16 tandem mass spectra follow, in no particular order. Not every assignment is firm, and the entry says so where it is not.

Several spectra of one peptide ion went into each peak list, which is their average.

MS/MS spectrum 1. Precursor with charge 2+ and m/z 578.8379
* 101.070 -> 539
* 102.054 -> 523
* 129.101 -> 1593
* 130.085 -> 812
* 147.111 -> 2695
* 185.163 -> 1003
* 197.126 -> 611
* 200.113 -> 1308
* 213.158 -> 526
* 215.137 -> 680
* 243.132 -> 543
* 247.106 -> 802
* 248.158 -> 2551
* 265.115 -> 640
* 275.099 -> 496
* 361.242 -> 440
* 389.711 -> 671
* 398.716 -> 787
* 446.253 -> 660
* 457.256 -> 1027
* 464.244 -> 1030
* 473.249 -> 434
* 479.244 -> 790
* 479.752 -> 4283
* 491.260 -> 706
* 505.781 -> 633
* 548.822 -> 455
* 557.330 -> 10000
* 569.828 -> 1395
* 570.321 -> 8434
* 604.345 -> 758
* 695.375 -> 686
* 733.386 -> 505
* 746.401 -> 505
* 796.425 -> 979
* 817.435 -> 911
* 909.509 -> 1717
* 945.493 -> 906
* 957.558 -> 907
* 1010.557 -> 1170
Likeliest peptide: KAVDKGNVPTK
How sure: highly likely
Matched intensity: 40%
Fragment ions: 570.321 (precursor-NH3++), 147.111 (y1+), 248.158 (y2+), 909.509 (b9+), 129.101 (y1-H2O+), 569.828 (precursor-H2O++), 1010.557 (b10+), 130.085 (y1-NH3+), 695.375 (b7-H2O+), 446.253 (b9-H2O++), 505.781 (b10++)

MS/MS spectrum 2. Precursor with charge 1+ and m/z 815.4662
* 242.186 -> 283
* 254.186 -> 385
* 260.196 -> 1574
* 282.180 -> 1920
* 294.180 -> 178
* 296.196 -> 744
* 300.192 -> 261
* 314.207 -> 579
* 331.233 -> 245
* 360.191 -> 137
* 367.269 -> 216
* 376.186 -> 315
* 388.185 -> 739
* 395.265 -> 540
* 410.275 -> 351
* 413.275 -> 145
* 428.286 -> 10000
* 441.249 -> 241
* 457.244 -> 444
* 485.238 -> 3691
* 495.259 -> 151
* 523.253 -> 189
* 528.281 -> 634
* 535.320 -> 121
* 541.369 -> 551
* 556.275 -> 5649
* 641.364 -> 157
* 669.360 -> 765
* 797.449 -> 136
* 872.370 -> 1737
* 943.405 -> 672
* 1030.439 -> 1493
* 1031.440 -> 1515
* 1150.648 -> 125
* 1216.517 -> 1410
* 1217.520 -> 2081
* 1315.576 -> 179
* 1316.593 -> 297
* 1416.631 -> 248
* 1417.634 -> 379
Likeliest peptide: Q(pyro)YLPALK
How sure: almost certain
Matched intensity: 67%
Fragment ions: 428.286 (y4+), 556.275 (b5+), 485.238 (b4+), 282.180 (internal LPA), 260.196 (y2+), 669.360 (b6+), 388.185 (b3+), 528.281 (a5+), 541.369 (y5+), 395.265 (internal LPAL), 457.244 (a4+), 410.275 (y4-H2O+), 242.186 (y2-H2O+), 331.233 (y3+), 641.364 (a6+), 360.191 (a3+), 797.449 (precursor-H2O+)

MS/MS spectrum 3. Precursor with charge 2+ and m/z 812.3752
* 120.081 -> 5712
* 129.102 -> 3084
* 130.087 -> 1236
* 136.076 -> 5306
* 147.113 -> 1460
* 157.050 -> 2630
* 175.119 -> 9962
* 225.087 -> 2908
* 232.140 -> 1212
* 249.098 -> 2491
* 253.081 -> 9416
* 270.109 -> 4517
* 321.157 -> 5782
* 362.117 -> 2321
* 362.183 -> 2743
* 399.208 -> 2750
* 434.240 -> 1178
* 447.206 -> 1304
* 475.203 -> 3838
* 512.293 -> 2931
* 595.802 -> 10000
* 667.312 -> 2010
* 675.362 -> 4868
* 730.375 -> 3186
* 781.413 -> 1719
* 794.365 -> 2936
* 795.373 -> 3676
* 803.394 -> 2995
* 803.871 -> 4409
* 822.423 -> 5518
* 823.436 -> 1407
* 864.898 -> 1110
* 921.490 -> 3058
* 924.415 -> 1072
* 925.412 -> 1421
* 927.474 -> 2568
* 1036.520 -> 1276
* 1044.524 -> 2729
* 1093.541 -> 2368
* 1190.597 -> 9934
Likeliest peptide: SGEC(cam)PGDVYKADGIR
How sure: highly likely
Matched intensity: 36%
Fragment ions: 595.802 (y11++), 175.119 (y1+), 1190.597 (y11+), 822.423 (y7+), 136.076 (Imm-Y), 921.490 (y8+), 1093.541 (y10+), 667.312 (y12-NH3++), 823.436 (y7+ isotope), 1036.520 (y9+)

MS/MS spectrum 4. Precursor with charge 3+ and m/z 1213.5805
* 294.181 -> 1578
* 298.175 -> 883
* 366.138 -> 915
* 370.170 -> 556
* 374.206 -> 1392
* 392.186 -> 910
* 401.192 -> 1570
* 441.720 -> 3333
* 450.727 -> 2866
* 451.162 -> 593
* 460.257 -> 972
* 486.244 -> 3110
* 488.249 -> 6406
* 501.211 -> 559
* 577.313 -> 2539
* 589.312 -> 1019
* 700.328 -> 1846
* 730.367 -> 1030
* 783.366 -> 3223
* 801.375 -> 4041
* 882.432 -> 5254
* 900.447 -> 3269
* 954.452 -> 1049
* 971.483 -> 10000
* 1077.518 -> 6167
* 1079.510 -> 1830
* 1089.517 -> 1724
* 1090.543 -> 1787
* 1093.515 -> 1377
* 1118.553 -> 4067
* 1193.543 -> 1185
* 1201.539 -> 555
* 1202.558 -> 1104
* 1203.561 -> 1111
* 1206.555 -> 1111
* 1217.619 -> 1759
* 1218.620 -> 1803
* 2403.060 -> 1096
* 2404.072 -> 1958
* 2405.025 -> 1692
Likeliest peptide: IM(ox)C(cam)HVSRFAQYC(cam)SLHVSTLTLM(ox)AVAM(ox)DRHR
How sure: about even
Fragment ions: 971.483 (y8+), 882.432 (b7-H2O+), 1118.553 (b9+), 801.375 (y6+), 441.720 (b7-H2O++), 900.447 (b7+), 783.366 (y6-H2O+), 486.244 (y8++), 450.727 (b7++), 1090.543 (a9+), 401.192 (y6++), 954.452 (y8-NH3+), 730.367 (y5+), 392.186 (y6-H2O++)

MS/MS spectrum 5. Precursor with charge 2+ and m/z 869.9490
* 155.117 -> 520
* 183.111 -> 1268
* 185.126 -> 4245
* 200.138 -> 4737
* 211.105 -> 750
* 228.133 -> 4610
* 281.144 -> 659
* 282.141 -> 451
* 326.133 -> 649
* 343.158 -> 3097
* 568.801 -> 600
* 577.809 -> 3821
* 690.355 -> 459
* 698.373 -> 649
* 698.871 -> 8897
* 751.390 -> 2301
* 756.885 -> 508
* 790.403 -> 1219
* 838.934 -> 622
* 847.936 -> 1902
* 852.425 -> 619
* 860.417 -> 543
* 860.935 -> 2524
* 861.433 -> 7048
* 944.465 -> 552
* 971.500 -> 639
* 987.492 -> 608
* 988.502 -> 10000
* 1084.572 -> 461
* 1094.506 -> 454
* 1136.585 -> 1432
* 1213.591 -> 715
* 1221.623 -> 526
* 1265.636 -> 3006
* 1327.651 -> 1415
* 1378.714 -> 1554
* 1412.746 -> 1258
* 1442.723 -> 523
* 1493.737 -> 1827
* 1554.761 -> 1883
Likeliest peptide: GVAVFYTMVAPM(ox)LNPL
How sure: about even
Lower-ranked matches: GVAVFYTM(ox)VAPMLNPL [less likely]
Same sequence; the site is what is uncertain.
Fragment ions for the first candidate: 861.433 (precursor-NH3++), 200.138 (a3+), 228.133 (b3+), 1265.636 (y11+), 860.935 (precursor-H2O++), 1493.737 (b14-NH3+), 1378.714 (b13-H2O+), 1136.585 (b11+), 1412.746 (y12+), 1084.572 (y10-H2O+)

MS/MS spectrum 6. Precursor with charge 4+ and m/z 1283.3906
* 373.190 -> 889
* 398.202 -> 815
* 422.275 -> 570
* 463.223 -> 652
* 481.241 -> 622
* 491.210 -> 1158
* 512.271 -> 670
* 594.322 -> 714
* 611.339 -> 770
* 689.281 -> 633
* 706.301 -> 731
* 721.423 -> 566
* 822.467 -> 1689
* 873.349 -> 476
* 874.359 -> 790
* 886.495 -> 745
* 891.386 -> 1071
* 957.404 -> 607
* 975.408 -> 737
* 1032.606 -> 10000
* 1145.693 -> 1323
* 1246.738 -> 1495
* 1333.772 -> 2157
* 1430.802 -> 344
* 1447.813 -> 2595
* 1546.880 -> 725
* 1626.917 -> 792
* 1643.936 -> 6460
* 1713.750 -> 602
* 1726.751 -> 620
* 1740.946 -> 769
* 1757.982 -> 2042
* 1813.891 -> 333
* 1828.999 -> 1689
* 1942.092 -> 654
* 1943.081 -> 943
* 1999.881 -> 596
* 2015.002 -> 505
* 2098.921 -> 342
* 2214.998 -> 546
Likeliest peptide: DDLFNTNATIVATLTAAC(cam)AQHC(cam)PEAMVC(cam)IIANPVNSTIPITAEVFKK
How sure: highly likely
Matched intensity: 87%
Fragment ions: 1032.606 (y9+), 1643.936 (y15+), 1447.813 (y13+), 1333.772 (y12+), 1757.982 (y16+), 822.467 (y7+), 1828.999 (y17+), 1246.738 (y11+), 1145.693 (y10+), 491.210 (b4+), 891.386 (b8+), 1943.081 (y18+ isotope), 373.190 (internal VC(cam)I), 398.202 (internal PVNS), 1626.917 (y15-NH3+), 874.359 (b8-NH3+), 611.339 (internal PITAEV), 1740.946 (y16-NH3+), 975.408 (b9-NH3+), 706.301 (b6+), 1546.880 (y14+), 512.271 (internal PITAE), 1942.092 (y18+), 463.223 (a4+), 689.281 (b6-NH3+), 422.275 (y3+), 721.423 (y6+), 1430.802 (y13-NH3+)

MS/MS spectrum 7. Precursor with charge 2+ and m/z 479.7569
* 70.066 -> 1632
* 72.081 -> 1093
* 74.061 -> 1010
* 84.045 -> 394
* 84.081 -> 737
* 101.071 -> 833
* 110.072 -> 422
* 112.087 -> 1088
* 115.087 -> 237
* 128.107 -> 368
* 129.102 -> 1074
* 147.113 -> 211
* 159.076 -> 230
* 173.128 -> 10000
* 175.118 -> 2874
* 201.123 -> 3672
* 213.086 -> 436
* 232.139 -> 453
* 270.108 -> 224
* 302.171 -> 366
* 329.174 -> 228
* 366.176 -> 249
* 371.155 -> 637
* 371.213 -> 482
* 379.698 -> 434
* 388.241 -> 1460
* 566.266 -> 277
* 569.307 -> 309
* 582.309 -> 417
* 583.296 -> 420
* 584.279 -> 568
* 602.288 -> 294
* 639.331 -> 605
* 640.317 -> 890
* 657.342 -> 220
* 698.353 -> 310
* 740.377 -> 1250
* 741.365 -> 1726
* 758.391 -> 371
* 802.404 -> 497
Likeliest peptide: TVTGPDGRR
How sure: almost certain
Matched intensity: 81%
Fragment ions: 173.128 (a2+), 201.123 (b2+), 175.118 (y1+), 741.365 (y7-NH3+), 70.066 (Imm-P), 388.241 (y3+), 740.377 (y7-H2O+), 72.081 (Imm-V), 112.087 (Imm-R-NH3), 74.061 (a1+), 640.317 (y6-NH3+), 371.155 (internal TGPD), 639.331 (y6-H2O+), 371.213 (y3-NH3+), 213.086 (internal PD), 379.698 (y7++), 583.296 (y5-NH3+), 582.309 (y5-H2O+), 758.391 (y7+), 302.171 (b3+), 159.076 (internal TG), 329.174 (y6++), 270.108 (internal GPD), 657.342 (y6+)

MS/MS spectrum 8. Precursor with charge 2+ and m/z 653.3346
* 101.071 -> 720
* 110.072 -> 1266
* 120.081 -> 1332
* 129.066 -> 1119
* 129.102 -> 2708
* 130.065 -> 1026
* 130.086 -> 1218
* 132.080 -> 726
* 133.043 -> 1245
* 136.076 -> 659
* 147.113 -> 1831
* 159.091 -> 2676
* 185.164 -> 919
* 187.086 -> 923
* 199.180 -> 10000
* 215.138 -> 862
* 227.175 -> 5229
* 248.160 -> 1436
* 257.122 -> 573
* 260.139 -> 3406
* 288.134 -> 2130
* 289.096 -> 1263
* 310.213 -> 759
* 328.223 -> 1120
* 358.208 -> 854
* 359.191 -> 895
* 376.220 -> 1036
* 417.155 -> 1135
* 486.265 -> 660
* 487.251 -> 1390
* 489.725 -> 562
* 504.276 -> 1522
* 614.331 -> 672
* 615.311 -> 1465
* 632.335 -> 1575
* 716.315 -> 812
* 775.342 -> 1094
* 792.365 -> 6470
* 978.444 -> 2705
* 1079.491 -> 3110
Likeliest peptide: LLTWC(cam)QQQTK
How sure: almost certain
Matched intensity: 87%
Fragment ions: 199.180 (a2+), 792.365 (y6+), 227.175 (b2+), 260.139 (internal TW-CO), 1079.491 (y8+), 129.102 (y1-H2O+), 978.444 (y7+), 159.091 (Imm-W), 288.134 (internal TW), 147.113 (y1+), 632.335 (y5+), 504.276 (y4+), 615.311 (y5-NH3+), 248.160 (y2+), 487.251 (y4-NH3+), 289.096 (internal C(cam)Q), 133.043 (Imm-C(cam)), 130.086 (y1-NH3+), 417.155 (internal C(cam)QQ), 328.223 (b3+), 775.342 (y6-NH3+), 376.220 (y3+), 359.191 (y3-NH3+), 215.138 (internal LT), 358.208 (y3-H2O+), 310.213 (b3-H2O+), 101.071 (Imm-Q), 486.265 (y4-H2O+), 257.122 (internal QQ), 489.725 (y7++)

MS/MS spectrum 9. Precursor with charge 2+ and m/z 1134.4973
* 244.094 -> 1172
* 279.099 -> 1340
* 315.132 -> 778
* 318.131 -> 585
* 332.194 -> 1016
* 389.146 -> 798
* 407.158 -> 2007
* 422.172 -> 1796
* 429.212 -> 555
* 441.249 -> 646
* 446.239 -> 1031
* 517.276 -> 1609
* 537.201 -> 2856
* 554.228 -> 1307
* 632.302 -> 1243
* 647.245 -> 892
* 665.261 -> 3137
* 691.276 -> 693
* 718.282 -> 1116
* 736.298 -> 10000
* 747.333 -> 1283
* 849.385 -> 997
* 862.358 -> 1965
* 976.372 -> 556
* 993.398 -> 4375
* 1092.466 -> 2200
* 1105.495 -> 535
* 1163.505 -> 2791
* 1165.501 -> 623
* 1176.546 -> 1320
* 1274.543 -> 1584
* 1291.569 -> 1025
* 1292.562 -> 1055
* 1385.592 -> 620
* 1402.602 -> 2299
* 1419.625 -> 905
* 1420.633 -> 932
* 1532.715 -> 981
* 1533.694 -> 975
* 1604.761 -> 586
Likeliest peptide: Q(pyro)FYDQALQQAVMDDDANNAK
How sure: almost certain
Matched intensity: 94%
Fragment ions: 736.298 (b6+), 993.398 (y9+), 665.261 (b5+), 537.201 (b4+), 1163.505 (y11+), 1402.602 (y13-NH3+), 1092.466 (y10+), 407.158 (internal YDQ), 862.358 (y8+), 422.172 (b3+), 517.276 (y5+), 1274.543 (y12-NH3+), 279.099 (internal YD), 1176.546 (b10+), 554.228 (internal FYDQ), 747.333 (y7+), 632.302 (y6+), 244.094 (internal DQ), 718.282 (b6-H2O+), 1292.562 (y12+ isotope), 446.239 (y4+), 1291.569 (y12+), 332.194 (y3+), 849.385 (b7+), 1532.715 (y14+), 1533.694 (y14+ isotope), 1420.633 (y13+ isotope), 1419.625 (y13+), 647.245 (b5-H2O+), 315.132 (internal DQA), 441.249 (internal QALQ), 976.372 (y9-NH3+), 429.212 (y4-NH3+), 1105.495 (b9+)

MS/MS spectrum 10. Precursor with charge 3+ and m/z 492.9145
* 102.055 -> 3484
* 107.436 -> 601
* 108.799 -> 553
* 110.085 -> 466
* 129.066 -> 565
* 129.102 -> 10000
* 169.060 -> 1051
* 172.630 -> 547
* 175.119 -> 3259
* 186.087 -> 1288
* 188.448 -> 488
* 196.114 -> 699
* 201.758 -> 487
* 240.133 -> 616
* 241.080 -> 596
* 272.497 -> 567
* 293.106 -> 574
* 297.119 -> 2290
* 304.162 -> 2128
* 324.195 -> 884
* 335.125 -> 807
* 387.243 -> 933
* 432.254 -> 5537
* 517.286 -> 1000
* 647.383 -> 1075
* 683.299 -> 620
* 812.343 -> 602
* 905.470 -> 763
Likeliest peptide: EGQEKEESKKER
How sure: almost certain
Matched intensity: 56%
Fragment ions: 432.254 (y3+), 102.055 (a1+), 175.119 (y1+), 297.119 (b3-H2O+), 304.162 (y2+), 186.087 (internal GQ), 647.383 (y5+), 169.060 (b2-H2O+), 517.286 (y8++), 324.195 (y5++), 905.470 (y7+), 683.299 (b6-H2O+), 812.343 (b7-H2O+)

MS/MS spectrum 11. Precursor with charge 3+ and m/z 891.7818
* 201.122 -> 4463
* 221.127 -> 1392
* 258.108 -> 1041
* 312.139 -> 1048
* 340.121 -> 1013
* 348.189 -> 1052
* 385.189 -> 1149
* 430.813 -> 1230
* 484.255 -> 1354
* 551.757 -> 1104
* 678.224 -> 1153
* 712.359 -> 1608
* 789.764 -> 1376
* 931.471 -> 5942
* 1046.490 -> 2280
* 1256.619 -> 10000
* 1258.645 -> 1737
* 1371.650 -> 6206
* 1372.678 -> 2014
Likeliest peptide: TVFTEQPTWVIDPIDGTTNFVHR
How sure: highly likely
Matched intensity: 74%
Fragment ions: 1256.619 (y11+), 1371.650 (y12+), 931.471 (y8+), 201.122 (b2+), 1046.490 (y9+), 712.359 (internal PTWVID), 484.255 (internal PTWV), 385.189 (internal PTW), 348.189 (b3+), 258.108 (internal EQ)

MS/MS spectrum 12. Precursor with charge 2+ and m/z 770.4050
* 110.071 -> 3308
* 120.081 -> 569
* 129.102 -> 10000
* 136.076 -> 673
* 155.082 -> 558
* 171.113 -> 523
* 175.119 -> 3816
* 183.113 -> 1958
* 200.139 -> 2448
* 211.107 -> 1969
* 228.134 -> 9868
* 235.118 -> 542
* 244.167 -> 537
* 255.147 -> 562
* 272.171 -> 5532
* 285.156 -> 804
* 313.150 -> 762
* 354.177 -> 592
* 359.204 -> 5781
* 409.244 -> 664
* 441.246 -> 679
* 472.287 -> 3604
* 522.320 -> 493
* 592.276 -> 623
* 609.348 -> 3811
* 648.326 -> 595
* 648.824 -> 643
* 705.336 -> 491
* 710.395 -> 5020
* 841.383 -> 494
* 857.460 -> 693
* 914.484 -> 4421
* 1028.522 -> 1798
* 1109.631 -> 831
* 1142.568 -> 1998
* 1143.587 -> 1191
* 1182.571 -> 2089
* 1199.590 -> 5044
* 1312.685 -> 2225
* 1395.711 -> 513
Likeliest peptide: LNLGNNGFTHLSPR
How sure: almost certain
Matched intensity: 77%
Fragment ions: 228.134 (b2+), 359.204 (y3+), 272.171 (y2+), 1199.590 (y11+), 710.395 (y6+), 914.484 (y8+), 175.119 (y1+), 609.348 (y5+), 472.287 (y4+), 110.071 (Imm-H), 200.139 (a2+), 1312.685 (y12+), 1182.571 (y11-NH3+), 1142.568 (y10+), 211.107 (b2-NH3+), 1028.522 (y9+), 1143.587 (y10+ isotope), 285.156 (internal NLG), 857.460 (y7+), 648.824 (y12-NH3++ isotope), 648.326 (y12-NH3++), 120.081 (Imm-F), 255.147 (y2-NH3+), 171.113 (internal LG)

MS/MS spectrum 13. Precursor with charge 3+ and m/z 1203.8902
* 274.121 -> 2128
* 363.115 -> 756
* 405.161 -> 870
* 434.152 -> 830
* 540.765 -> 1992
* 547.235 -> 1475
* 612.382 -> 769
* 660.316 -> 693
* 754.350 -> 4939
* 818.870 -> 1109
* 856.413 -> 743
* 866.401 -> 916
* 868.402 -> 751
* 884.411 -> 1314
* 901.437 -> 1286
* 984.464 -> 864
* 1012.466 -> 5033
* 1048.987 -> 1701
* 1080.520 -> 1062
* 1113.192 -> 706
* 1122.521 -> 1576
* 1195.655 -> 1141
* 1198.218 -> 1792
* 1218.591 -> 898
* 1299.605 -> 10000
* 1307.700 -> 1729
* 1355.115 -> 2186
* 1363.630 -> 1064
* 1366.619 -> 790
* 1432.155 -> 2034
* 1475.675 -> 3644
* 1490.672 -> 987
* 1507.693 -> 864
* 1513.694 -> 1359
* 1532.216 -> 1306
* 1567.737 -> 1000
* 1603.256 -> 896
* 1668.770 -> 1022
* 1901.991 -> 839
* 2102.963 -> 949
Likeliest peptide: LC(cam)MAALSHQPQEFPTYVEPTNDEIC(cam)EAFRR
How sure: almost certain
Matched intensity: 89%
Fragment ions: 1299.605 (y21++), 1012.466 (b9+), 754.350 (y12++), 1475.675 (y24++), 1355.115 (y22-NH3++), 274.121 (b2+), 1432.155 (y23++), 540.765 (y8++), 1198.218 (precursor-NH3+++), 1048.987 (y17++), 1122.521 (y18++), 547.235 (b5+), 1513.694 (b13+), 884.411 (b8+), 1532.216 (y25++), 818.870 (y13++), 1363.630 (y22++), 1080.520 (y8+), 1668.770 (y28++), 1567.737 (y26++), 1490.672 (y12-NH3+), 2102.963 (b18+), 866.401 (b8-H2O+), 1603.256 (y27++), 405.161 (b3+), 984.464 (a9+), 1507.693 (y12+), 434.152 (internal C(cam)MAA), 1366.619 (b12+), 363.115 (internal C(cam)MA), 868.402 (y14++), 856.413 (a8+), 660.316 (b6+)

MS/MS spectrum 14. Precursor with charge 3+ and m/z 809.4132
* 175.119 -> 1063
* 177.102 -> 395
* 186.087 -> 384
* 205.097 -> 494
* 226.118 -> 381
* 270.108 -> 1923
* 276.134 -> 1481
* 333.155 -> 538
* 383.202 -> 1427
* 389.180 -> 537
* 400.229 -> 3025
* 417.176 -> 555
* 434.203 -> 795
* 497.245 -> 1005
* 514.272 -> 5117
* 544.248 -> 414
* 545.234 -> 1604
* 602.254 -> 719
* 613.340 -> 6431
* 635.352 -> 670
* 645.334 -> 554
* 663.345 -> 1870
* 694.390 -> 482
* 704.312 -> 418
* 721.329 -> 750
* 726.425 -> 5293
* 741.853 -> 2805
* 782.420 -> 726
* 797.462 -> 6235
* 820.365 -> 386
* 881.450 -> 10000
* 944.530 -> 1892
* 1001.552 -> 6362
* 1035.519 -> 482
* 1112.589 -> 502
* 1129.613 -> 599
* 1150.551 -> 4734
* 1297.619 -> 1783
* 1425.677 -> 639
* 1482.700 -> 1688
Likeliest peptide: Q(pyro)LISTHFAPGDFQGFALVNPQR
How sure: almost certain
Matched intensity: 94%
Fragment ions: 881.450 (b8+), 613.340 (y5+), 1001.552 (y9+), 797.462 (y7+), 726.425 (y6+), 514.272 (y4+), 1150.551 (b11+), 400.229 (y3+), 741.853 (b14++), 270.108 (internal PGD), 944.530 (y8+), 663.345 (b6+), 1297.619 (b12+), 1482.700 (b14+), 545.234 (internal PGDFQ), 276.134 (internal FQ), 383.202 (y3-NH3+), 175.119 (y1+), 497.245 (y4-NH3+), 602.254 (internal PGDFQG), 635.352 (a6+), 1425.677 (b13+), 1129.613 (y10+), 417.176 (internal PGDF), 645.334 (b6-H2O+), 333.155 (internal FQG), 1112.589 (y10-NH3+), 205.097 (internal GF), 1035.519 (b10+), 177.102 (internal GF-CO), 186.087 (internal QG), 226.118 (internal PQ)

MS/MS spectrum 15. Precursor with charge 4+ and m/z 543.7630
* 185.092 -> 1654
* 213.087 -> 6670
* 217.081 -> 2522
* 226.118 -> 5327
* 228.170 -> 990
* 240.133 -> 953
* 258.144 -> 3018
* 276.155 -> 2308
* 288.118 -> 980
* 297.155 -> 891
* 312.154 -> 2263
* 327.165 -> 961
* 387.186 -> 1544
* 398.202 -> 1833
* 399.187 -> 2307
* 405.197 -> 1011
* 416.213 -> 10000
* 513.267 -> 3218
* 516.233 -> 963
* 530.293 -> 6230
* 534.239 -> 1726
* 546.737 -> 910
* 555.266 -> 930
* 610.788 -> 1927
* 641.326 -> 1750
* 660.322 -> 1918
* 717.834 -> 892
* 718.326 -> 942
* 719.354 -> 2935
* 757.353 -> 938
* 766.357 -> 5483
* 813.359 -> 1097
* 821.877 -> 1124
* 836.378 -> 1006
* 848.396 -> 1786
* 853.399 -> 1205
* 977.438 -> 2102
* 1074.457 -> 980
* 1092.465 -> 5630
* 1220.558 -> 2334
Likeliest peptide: KTDAPQPDVKDEEGKEEEK
How sure: almost certain
Matched intensity: 90%
Fragment ions: 416.213 (b4+), 213.087 (internal PD), 1092.465 (y9+), 766.357 (y13++), 226.118 (internal PQ), 513.267 (b5+), 258.144 (y2-H2O+), 719.354 (y6+), 217.081 (internal TD), 1220.558 (y10+), 276.155 (y2+), 399.187 (b4-NH3+), 312.154 (internal PDV), 977.438 (y8+), 610.788 (y10++), 660.322 (y11++), 398.202 (b4-H2O+), 848.396 (y7+), 641.326 (b6+), 534.239 (y4+), 185.092 (internal PD-CO), 387.186 (y3-H2O+), 853.399 (b8+), 821.877 (y14-NH3++), 405.197 (y3+), 836.378 (b8-NH3+), 228.170 (internal VK), 1074.457 (y9-H2O+), 288.118 (internal TDA), 516.233 (y4-H2O+), 327.165 (b3-H2O+), 718.326 (b13-H2O++), 757.353 (y13-H2O++), 546.737 (y9++), 717.834 (y12++), 297.155 (internal APQ)

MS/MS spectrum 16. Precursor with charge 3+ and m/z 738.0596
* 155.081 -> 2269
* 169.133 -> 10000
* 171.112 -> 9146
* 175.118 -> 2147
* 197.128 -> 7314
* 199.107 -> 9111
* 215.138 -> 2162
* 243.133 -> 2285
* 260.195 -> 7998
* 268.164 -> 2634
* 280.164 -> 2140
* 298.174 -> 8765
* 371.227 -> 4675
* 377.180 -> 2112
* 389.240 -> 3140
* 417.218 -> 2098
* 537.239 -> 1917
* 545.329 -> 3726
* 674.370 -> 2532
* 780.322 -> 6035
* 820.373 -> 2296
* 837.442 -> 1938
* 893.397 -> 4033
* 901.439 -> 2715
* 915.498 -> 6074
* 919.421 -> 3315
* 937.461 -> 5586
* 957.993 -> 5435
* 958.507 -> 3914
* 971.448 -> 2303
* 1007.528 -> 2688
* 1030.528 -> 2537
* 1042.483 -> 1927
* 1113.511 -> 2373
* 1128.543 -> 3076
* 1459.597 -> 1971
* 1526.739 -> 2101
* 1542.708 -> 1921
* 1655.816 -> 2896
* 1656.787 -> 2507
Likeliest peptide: TPVLEARPQVSC(cam)SLEGVEIK
How sure: highly likely
Matched intensity: 59%
Fragment ions: 169.133 (internal PV-CO), 171.112 (a2+), 199.107 (b2+), 298.174 (b3+), 260.195 (y2+), 197.128 (internal PV), 957.993 (y17++), 371.227 (y3-H2O+), 958.507 (y17++ isotope), 545.329 (y5+), 389.240 (y3+), 1655.816 (y15-NH3+), 901.439 (y16++), 1007.528 (y18++), 674.370 (y6+), 243.133 (internal LE), 215.138 (internal LE-CO), 280.164 (b3-H2O+)

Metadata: The biological source of the sample is Mus musculus. The fragments were produced by HCD.